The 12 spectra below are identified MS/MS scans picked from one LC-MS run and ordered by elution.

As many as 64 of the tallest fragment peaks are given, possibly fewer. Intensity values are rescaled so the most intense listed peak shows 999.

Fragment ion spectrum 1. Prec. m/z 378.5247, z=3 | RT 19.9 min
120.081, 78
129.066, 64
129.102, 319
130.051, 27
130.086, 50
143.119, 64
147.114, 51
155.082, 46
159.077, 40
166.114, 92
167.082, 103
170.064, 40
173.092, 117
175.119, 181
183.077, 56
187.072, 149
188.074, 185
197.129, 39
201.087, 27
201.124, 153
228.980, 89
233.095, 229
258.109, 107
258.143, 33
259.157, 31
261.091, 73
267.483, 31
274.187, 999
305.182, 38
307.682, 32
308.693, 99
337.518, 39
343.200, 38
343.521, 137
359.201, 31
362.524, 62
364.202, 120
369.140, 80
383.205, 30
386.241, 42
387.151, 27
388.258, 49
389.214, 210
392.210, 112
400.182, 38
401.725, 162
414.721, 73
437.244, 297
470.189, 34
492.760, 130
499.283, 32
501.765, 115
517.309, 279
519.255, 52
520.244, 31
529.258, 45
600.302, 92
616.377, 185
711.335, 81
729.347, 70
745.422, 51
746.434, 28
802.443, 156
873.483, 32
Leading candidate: MEAGEVKDVR
Probability: 0.99
PTMs: none
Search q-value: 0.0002
Observed mass: 1132.552 Da
What each peak is: 274.187 y2, 437.244 y8^2, 517.309 y4, 233.095 a2, 389.214 y3, 616.377 y5, 175.119 y1, 401.725 y7^2, 802.443 y7, 187.072 int(GE), 492.760 y9-H2O^2, 173.092 int(EA-CO), 501.765 y9^2, 258.109 int(EAG), 308.693 y5^2, 261.091 b2, 129.066 int(AG), 183.077 int(EA-H2O), 745.422 y6, 159.077 int(GE-CO), 343.200 int(VKD), 873.483 y8, 259.157 y4^2, 201.087 int(EA), 387.151 int(EAGE)

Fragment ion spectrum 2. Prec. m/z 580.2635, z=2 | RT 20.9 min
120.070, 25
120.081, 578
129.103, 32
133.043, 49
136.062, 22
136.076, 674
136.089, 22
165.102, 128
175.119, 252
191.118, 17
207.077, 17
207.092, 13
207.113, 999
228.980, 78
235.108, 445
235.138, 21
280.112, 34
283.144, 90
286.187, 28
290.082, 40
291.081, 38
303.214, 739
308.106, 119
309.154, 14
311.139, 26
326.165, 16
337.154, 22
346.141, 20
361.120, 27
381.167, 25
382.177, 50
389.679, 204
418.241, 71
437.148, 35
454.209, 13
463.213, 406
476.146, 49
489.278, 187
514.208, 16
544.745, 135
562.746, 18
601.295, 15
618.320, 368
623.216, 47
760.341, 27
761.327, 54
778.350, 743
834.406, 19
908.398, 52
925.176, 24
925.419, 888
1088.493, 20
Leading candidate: AYFC[Carbamidomethyl]EADKR
Probability: 0.99
PTMs: carbamidomethylation on C4
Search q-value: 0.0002
Observed mass: 1158.512 Da
What each peak is: 207.113 a2, 925.419 y7, 778.350 y6, 303.214 y2, 136.076 immonium Y, 120.081 immonium F, 235.108 b2, 463.213 y7^2, 618.320 y5, 175.119 y1, 389.679 y6^2, 489.278 y4, 544.745 y8^2, 308.106 int(FC[Carbamidomethyl]), 283.144 int(YF-CO), 418.241 y3, 761.327 y6-NH3, 908.398 y7-NH3, 382.177 b3, 133.043 immonium C(cam), 476.146 int(C[Carbamidomethyl]EAD), 290.082 int(C[Carbamidomethyl]E), 437.148 int(FC[Carbamidomethyl]E), 280.112 int(FC[Carbamidomethyl]-CO), 286.187 y2-NH3, 361.120 int(C[Carbamidomethyl]EA), 760.341 y6-H2O, 311.139 int(YF), 381.167 y6-NH3^2, 601.295 y5-NH3, 454.209 y7-H2O^2

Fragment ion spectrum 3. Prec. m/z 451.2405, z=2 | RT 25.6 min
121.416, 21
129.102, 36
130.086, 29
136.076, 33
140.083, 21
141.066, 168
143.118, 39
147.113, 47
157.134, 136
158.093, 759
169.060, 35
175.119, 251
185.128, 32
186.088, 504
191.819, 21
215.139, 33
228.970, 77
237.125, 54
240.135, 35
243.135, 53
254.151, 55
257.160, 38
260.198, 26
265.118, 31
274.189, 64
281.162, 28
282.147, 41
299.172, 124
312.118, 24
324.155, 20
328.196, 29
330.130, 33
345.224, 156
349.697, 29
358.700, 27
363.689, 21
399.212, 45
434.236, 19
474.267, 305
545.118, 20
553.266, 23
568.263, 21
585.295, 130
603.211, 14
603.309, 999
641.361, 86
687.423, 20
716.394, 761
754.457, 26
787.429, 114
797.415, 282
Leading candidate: NAIEEAVR
Probability: 0.99
PTMs: none
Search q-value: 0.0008
Observed mass: 900.466 Da
What each peak is: 603.309 y5, 716.394 y6, 158.093 a2, 186.088 b2, 474.267 y4, 175.119 y1, 345.224 y3, 157.134 int(AI-CO), 585.295 y5-H2O, 299.172 b3, 787.429 y7, 274.189 y2, 243.135 int(IE), 282.147 b3-NH3, 257.160 y2-NH3, 169.060 b2-NH3, 215.139 int(IE-CO), 330.130 int(EEA), 185.128 int(AI), 349.697 y6-H2O^2, 328.196 y3-NH3, 281.162 b3-H2O, 358.700 y6^2, 312.118 int(EEA-H2O)

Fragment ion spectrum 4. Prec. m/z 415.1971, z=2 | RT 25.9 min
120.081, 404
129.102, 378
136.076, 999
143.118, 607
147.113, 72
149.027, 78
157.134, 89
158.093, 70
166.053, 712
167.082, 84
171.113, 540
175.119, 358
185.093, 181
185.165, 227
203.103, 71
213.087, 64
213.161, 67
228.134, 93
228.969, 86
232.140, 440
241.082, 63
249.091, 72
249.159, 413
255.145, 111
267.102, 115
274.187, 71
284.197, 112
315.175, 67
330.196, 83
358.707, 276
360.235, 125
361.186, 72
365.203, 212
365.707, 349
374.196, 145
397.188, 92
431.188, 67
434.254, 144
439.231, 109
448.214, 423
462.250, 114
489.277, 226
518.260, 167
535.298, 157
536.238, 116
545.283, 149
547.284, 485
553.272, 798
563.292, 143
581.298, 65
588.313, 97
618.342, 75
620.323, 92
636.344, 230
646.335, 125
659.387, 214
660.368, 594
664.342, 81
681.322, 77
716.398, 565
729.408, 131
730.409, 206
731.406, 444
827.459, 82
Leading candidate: RGTFTTM[Oxidation]
Probability: 0.90
PTMs: oxidation on M7
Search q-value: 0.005
Observed mass: 828.380 Da
What each peak is: 166.053 y1, 120.081 immonium F, 636.344 a6, 535.298 a5, 545.283 b5-H2O, 434.254 a4, 563.292 b5, 646.335 b6-H2O, 267.102 y2, 462.250 b4, 664.342 b6, 249.091 y2-H2O, 203.103 y2-CH4SO, 315.175 b3

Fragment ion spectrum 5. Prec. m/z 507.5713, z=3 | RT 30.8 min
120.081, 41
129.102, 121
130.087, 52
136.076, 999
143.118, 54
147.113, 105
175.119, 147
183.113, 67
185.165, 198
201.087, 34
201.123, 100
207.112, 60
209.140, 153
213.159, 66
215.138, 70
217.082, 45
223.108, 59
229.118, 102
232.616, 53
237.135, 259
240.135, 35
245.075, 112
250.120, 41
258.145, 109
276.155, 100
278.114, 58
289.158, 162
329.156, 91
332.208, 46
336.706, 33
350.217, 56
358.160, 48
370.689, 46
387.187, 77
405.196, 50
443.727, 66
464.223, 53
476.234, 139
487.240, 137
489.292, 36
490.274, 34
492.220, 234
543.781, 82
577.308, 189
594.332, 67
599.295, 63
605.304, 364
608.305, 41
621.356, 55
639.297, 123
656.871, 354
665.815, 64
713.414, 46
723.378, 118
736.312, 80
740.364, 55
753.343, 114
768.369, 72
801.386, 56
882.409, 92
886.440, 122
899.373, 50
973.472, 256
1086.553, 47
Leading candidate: GRDYLYNYAEEK
Probability: 0.99
PTMs: none
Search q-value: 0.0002
Observed mass: 1519.692 Da
What each peak is: 136.076 immonium Y, 605.304 b5, 492.220 b4, 577.308 a5, 476.234 y4, 639.297 y5, 129.102 y1-H2O, 753.343 y6, 258.145 y2-H2O, 147.113 y1, 276.155 y2, 882.409 b7, 329.156 b3, 736.312 y6-NH3, 387.187 y3-H2O, 768.369 b6, 278.114 int(YN), 464.223 a4, 130.087 y1-NH3, 899.373 y7-NH3, 405.196 y3, 250.120 int(YN-CO), 201.087 int(AE)

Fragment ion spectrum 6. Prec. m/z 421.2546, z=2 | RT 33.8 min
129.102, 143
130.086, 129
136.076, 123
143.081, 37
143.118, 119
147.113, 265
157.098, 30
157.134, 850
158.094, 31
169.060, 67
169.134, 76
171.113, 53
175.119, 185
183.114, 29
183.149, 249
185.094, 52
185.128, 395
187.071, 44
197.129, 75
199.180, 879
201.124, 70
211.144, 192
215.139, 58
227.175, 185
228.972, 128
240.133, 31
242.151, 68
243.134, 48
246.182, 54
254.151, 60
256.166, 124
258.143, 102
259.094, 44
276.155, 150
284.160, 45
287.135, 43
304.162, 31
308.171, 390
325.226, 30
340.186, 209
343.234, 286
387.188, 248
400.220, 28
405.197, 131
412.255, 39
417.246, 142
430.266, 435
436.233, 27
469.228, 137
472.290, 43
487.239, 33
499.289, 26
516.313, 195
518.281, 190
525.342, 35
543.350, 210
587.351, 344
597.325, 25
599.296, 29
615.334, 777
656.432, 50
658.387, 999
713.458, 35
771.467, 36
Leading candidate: LLPLEEK
Probability: 0.99
PTMs: none
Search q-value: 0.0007
Observed mass: 840.495 Da
What each peak is: 199.180 a2, 615.334 y5, 308.171 y5^2, 147.113 y1, 387.188 y3-H2O, 340.186 int(PLE), 518.281 y4, 227.175 b2, 276.155 y2, 129.102 y1-H2O, 469.228 int(PLEE), 405.197 y3, 130.086 y1-NH3, 258.143 y2-H2O, 597.325 y5-H2O

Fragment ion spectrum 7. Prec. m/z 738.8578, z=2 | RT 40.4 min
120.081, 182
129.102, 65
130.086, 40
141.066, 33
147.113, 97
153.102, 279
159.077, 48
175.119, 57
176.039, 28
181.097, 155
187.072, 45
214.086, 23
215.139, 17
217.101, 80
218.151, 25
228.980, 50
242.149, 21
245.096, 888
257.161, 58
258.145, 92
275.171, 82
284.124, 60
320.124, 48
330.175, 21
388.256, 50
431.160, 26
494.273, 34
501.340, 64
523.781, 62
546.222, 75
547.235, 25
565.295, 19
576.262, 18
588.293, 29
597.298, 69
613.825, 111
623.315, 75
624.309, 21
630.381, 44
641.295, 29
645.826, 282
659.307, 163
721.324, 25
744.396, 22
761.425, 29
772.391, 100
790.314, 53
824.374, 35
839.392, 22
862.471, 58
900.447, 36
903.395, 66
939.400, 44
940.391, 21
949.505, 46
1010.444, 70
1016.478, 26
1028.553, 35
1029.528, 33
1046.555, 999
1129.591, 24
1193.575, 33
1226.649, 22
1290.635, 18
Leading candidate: GEPM[Oxidation]PSTMELIQK
Probability: 0.99
PTMs: oxidation on M4
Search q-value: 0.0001
Observed mass: 1475.701 Da
What each peak is: 1046.555 y9, 245.096 int(PM[Oxidation]), 645.826 y11^2, 659.307 int(PSTMEL), 613.825 y11-CH4SO^2, 147.113 y1, 258.145 y2-NH3, 275.171 y2, 217.101 int(PM[Oxidation]-CO), 546.222 int(PSTME), 597.298 y10^2, 129.102 y1-H2O, 501.340 y4, 523.781 y9^2, 284.124 b3, 257.161 y2-H2O, 862.471 y7, 388.256 y3, 159.077 a2, 949.505 y8, 187.072 b2, 630.381 y5, 130.086 y1-NH3, 1028.553 y9-H2O, 1029.528 y9-NH3, 588.293 y10-H2O^2, 761.425 y6, 431.160 b4, 1129.591 y10-CH4SO, 1226.649 y11-CH4SO, 744.396 y6-NH3, 242.149 int(IQ), 1290.635 y11

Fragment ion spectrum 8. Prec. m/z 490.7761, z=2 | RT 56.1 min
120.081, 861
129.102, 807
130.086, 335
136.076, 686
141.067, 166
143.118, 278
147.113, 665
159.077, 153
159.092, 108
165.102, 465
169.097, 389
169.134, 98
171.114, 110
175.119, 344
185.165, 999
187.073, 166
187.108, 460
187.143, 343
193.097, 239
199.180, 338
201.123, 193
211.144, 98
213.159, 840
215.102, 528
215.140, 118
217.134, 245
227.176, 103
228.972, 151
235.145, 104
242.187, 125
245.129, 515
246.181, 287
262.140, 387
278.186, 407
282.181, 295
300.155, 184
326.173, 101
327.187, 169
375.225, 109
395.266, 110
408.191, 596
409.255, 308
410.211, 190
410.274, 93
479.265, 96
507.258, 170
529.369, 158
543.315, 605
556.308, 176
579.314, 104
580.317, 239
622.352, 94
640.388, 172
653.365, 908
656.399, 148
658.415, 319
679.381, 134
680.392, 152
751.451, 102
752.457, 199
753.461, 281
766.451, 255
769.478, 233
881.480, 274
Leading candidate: VDLPFYVK
Probability: 0.98
PTMs: none
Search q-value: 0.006
Observed mass: 979.538 Da
What each peak is: 653.365 y5, 120.081 immonium F, 129.102 y1-H2O, 136.076 immonium Y, 147.113 y1, 408.191 int(PFY), 215.102 b2, 187.108 a2, 130.086 y1-NH3, 246.181 y2, 881.480 y7, 766.451 y6, 556.308 y4, 507.258 int(PFYV), 327.187 y5^2, 326.173 int(DLP)

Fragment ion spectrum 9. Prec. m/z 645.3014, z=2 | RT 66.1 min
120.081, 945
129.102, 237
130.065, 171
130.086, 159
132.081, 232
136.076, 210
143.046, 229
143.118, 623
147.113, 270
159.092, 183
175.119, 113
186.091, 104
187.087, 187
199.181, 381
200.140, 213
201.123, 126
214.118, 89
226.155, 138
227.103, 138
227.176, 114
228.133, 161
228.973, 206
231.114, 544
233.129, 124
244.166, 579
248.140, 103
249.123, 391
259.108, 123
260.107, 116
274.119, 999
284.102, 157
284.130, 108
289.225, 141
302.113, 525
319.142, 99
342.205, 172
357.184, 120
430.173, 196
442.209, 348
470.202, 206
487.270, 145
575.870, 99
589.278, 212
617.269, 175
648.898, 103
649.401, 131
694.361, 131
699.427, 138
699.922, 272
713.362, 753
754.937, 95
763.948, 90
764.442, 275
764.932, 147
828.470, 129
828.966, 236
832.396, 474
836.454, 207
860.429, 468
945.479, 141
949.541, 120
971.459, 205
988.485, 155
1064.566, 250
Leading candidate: DWQFPEGWPK
Probability: 0.99
PTMs: none
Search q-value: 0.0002
Observed mass: 1288.588 Da
What each peak is: 274.119 a2, 120.081 immonium F, 713.362 y6, 244.166 y2, 302.113 b2, 860.429 y7, 147.113 y1, 129.102 y1-H2O, 470.202 int(PEGW), 971.459 y8-NH3, 430.173 b3, 159.092 immonium W, 130.086 y1-NH3, 284.102 b2-H2O, 988.485 y8, 487.270 y4, 226.155 y2-H2O, 357.184 y6^2

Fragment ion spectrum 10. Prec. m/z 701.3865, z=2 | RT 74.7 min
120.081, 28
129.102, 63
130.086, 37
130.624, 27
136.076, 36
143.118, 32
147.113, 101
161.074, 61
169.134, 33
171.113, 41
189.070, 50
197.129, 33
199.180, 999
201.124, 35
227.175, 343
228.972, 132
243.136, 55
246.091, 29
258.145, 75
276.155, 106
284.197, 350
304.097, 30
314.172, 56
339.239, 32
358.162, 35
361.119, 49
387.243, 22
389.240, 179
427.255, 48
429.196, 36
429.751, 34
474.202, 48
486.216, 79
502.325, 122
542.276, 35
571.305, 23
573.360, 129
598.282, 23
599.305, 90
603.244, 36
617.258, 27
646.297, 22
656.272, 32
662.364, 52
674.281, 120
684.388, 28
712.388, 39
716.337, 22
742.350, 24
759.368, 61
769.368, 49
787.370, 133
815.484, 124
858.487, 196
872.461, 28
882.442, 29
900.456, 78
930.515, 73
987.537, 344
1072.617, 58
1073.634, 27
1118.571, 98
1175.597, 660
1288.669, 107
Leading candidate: ILGMGDLEAIIEK
Probability: 0.99
PTMs: none
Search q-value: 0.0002
Observed mass: 1400.758 Da
What each peak is: 199.180 a2, 1175.597 y11, 284.197 b3, 987.537 y9, 227.175 b2, 389.240 y3, 573.360 y5, 815.484 y7, 502.325 y4, 276.155 y2, 147.113 y1, 1118.571 y10, 900.456 b9, 258.145 y2-H2O, 930.515 y8, 129.102 y1-H2O, 161.074 int(GM-CO), 314.172 int(LEA), 243.136 int(LE), 189.070 int(GM), 361.119 int(GMGD), 427.255 int(LEAI), 171.113 int(LG), 130.086 y1-NH3, 429.196 int(DLEA), 358.162 int(DLE), 143.118 int(LG-CO), 304.097 int(MGD), 246.091 int(GMG), 882.442 b9-H2O, 684.388 y6-H2O

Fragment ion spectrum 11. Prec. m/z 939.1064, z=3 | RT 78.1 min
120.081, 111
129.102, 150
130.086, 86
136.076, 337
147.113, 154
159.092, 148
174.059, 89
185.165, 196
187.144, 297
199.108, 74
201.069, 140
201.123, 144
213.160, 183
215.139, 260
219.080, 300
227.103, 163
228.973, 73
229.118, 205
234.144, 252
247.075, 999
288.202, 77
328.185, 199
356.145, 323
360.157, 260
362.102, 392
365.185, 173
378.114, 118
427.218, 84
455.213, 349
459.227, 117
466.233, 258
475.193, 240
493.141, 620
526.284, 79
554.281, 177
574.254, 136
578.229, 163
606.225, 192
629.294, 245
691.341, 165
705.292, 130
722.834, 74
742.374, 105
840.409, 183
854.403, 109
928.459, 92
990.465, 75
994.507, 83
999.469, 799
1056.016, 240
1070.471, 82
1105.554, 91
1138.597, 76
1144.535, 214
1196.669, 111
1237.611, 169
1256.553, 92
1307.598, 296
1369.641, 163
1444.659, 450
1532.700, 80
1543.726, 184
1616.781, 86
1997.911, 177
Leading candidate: MDMDIVIPEEVVHYSEWLYTMSK
Probability: 0.99
PTMs: none
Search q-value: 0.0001
Observed mass: 2814.297 Da
What each peak is: 247.075 b2, 999.469 y16^2, 493.141 b4, 1444.659 y11, 362.102 int(DMD), 455.213 int(PEEV), 136.076 immonium Y, 356.145 int(PEE), 219.080 a2, 1307.598 y10, 360.157 int(MDI), 466.233 y4, 234.144 y2, 629.294 y5, 1056.016 y17^2, 1144.535 y9, 229.118 int(DI), 328.185 int(DIV), 185.165 int(IV-CO), 606.225 b5, 1543.726 y12, 213.160 int(IV), 1997.911 y16, 554.281 int(PEEVV), 365.185 y3, 691.341 int(PEEVVH), 578.229 a5, 227.103 int(PE), 147.113 y1, 129.102 y1-H2O, 159.092 immonium W, 201.123 int(DI-CO), 705.292 b6, 378.114 b3, 459.227 int(MDIV), 742.374 y6, 928.459 y7, 1105.554 y18^2, 130.086 y1-NH3, 990.465 y16-H2O^2, 722.834 y11^2, 199.108 int(PE-CO)

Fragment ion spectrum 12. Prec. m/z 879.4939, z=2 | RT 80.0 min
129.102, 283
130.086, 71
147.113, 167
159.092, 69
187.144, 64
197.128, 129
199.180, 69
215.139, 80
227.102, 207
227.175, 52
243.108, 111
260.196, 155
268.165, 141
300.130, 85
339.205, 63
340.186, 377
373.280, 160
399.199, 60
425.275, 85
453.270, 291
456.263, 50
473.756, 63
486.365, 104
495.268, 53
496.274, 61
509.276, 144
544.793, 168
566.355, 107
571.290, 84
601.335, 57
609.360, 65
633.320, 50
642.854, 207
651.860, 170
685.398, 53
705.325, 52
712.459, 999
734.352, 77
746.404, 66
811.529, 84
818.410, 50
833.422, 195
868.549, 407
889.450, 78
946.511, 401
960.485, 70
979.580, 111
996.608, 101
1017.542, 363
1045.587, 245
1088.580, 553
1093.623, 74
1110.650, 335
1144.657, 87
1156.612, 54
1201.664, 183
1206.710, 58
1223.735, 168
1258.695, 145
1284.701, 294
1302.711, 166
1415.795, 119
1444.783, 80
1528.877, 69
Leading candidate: ISIWNVVSILETIRD
Probability: 0.90
PTMs: none
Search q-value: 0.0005
Observed mass: 1756.973 Da
What each peak is: 946.511 y8, 1045.587 y9, 1258.695 y11, 1144.657 y10, 1444.783 y12, 159.092 immonium W, 746.404 y6, 473.756 y8^2, 633.320 y5
Further peaks fit a co-eluting peptide: KPVMNYVLAALTLLNQGVPEIIIK, 3+, precursor 879.85. Ions: 147.113 y1, 260.196 y2, 373.280 y3, 456.263 b4, 486.365 y4, 712.459 y6, 811.529 y7, 868.549 y8, 996.608 y9, 1110.650 y10, 1223.735 y11

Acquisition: Sample conditions: organism: Metallosphaera javensis; material: whole cells; treatment: none (host monoculture). Protease used: trypsin. The instrument in this experiment was Orbitrap Exploris 480; ions were fragmented by HCD.